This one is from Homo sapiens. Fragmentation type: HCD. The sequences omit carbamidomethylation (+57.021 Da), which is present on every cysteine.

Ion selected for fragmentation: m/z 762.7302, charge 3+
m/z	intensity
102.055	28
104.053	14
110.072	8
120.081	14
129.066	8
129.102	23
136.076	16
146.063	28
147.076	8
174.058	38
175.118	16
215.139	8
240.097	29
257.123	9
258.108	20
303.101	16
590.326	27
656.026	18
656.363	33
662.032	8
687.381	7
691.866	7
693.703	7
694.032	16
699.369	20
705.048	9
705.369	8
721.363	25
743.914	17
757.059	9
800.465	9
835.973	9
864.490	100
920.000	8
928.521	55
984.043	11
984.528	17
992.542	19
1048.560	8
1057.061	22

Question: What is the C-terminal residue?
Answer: Arginine, symbol R.

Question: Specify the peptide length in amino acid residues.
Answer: A total of 20 residues.

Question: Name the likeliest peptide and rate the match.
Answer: (ac)-MEQQGALLKRLAEADSEKAR (highly likely, 90%)

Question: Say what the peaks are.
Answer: 864.49 is y16(2+); 928.52 is y17(2+); 174.06 is b1; 240.10 is internal EQ-H2O; 146.06 is a1; 102.06 is E immonium; 590.33 is y5; 1057.06 is y19(2+); 258.11 is internal EQ; 992.54 is y18(2+); 743.91 is y13(2+); 175.12 is y1; 303.10 is b2; 104.05 is M immonium; 984.04 is y18-NH3(2+); 757.06 is precursor-NH3(3+); 835.97 is y15(2+); 800.47 is y14(2+); 705.05 is y19(3+); 257.12 is internal QQ; 662.03 is y18(3+); 920.00 is y17-NH3(2+); 129.07 is internal GA; 1048.56 is y19-NH3(2+); 687.38 is y12(2+)